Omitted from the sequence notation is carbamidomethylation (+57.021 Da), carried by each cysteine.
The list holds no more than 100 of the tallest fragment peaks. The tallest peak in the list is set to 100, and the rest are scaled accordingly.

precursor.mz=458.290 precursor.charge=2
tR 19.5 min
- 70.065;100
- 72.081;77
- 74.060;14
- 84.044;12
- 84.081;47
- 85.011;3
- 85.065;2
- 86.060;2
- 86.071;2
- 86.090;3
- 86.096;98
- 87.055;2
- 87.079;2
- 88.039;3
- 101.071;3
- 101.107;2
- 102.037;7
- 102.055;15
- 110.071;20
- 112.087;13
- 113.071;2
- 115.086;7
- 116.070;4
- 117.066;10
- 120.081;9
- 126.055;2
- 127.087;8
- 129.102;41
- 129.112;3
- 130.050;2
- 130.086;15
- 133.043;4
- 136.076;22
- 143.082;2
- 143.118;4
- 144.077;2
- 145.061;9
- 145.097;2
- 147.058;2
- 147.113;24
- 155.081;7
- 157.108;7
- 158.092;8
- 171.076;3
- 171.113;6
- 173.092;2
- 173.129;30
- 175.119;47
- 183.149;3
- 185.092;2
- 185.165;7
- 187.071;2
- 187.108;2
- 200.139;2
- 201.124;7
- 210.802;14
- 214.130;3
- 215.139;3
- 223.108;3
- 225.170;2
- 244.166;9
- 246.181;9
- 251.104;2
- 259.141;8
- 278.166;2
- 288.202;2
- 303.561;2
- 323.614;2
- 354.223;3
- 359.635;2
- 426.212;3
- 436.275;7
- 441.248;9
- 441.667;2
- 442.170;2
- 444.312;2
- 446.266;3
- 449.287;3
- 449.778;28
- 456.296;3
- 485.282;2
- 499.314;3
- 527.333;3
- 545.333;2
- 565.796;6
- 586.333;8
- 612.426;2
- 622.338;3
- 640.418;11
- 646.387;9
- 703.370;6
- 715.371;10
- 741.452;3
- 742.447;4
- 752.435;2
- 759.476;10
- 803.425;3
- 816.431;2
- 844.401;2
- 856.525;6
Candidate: RLTVGLTR 95%
Molecular formula: C39H74N14O11
Share of listed intensity explained: 36%
Protein: Fibronectin (FN1, P02751)
Measured neutral mass: 914.565 Da
Order taken from the database: none
Fragment ions: 175.119: y1; 446.266: y4; 545.333: y5; 646.387: y6; 759.476: y7; 527.333: b5; 640.418: b6; 741.452: b7; 157.108: y1-H2O; 158.092: y1-NH3; 259.141: y2-NH3; 742.447: y7-NH3; 129.112: a1; 449.287: parent-H2O^2; 449.778: parent-NH3^2; 72.081: immonium V; 74.060: immonium T; 86.096: immonium L/I; 112.087: immonium R-NH3

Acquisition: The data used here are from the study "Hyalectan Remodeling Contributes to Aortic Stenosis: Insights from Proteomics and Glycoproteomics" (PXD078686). The material is from Homo sapiens. Sample details: material: aortic valve leaflet; extract: 4 M guanidine hydrochloride extract (core matrisome), deglycosylated. Cleavage enzyme: trypsin. MS2 spectra: HCD, acquired on Q Exactive HF.